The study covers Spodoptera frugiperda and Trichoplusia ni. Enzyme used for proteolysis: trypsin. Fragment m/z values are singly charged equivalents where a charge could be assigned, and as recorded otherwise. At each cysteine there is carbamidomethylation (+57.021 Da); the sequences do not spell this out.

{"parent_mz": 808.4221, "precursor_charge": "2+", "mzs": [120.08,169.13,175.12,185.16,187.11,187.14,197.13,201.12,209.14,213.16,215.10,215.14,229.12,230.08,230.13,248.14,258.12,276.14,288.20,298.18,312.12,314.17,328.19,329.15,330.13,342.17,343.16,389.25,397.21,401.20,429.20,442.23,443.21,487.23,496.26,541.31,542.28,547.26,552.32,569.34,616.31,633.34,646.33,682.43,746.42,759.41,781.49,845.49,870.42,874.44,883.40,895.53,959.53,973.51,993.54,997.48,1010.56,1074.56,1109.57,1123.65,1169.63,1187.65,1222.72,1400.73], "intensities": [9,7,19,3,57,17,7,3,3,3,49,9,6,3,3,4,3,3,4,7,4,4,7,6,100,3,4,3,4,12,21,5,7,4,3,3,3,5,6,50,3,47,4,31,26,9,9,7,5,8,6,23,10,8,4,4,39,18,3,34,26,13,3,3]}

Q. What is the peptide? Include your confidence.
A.
* DVDVLDNVLPM[Oxidation]TLR 0.99

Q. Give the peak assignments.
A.
  175.12 y1+
  288.20 y2+
  389.25 y3+
  633.34 y5+
  746.42 y6+
  845.49 y7+
  959.53 y8+
  1074.56 y9+
  1187.65 y10+
  215.10 b2+
  330.13 b3+
  429.20 b4+
  542.28 b5+
  870.42 b8+
  569.34 y5-CH4SO+
  616.31 y5-NH3+
  682.43 y6-CH4SO+
  781.49 y7-CH4SO+
  895.53 y8-CH4SO+
  1010.56 y9-CH4SO+
  1123.65 y10-CH4SO+
  1169.63 y10-H2O+
  1222.72 y11-CH4SO+
  312.12 b3-H2O+
  187.11 a2+
  401.20 a4+
  185.16 internal VL-CO
  201.12 internal LD-CO
  213.16 internal VL
  229.12 internal LD
  230.08 internal DN
  314.17 internal VDV
  328.19 internal DVL
  329.15 internal DNV
  343.16 internal LDN
  442.23 internal VLDN
  443.21 internal DVLD

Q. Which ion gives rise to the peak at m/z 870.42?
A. m/z 870.42 is identified as b8+, representing the first 8 residues (DVDVLDNV), charge 1+.

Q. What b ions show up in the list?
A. b2, b3, b4, b5 and b8.